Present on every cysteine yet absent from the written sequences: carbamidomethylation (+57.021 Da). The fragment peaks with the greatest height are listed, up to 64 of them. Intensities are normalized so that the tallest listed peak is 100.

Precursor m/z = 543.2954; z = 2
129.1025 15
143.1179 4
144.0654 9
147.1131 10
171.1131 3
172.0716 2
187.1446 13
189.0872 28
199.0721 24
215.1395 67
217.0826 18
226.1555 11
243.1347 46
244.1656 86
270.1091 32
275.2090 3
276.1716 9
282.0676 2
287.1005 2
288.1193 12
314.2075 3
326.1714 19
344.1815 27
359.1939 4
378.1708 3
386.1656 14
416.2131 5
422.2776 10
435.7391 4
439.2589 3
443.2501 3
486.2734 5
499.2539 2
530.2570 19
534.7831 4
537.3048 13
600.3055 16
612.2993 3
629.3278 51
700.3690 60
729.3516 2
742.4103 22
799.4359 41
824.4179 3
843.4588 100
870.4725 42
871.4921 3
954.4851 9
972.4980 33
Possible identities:
1. IETIVNGDPK (firm, 99%)
Modifications: none; Monoisotopic mass: 1084.5764 Da; Precursor error: -0.2 ppm; Bond coverage: 9 of 9; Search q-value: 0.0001; Neutral mass: 1084.576 Da; Residues whose order the peaks leave open: none
Identified fragments:
mz,ion
129.1025,y1-H2O
147.1131,y1
172.0716,int. NG
215.1395,a2
226.1555,y2-H2O
243.1347,b2
244.1656,y2
270.1091,int. GDP
287.1005,int. NGD
314.2075,int. TIV
326.1714,b3-H2O
344.1815,b3
359.1939,y3
386.1656,int. VNGD
416.2131,y4
439.2589,b4-H2O
443.2501,int. ETIV
530.2570,y5
534.7831,prec-NH3 2+
612.2993,y6-NH3
629.3278,y6
742.4103,y7
824.4179,b8-H2O
843.4588,y8
954.4851,y9-H2O
972.4980,y9

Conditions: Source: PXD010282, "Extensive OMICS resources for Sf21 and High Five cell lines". The study covers Spodoptera frugiperda and Trichoplusia ni. The protease here was trypsin. These are deconvoluted peaks, so an ion of higher charge, the precursor included, can appear at its 1+ m/z.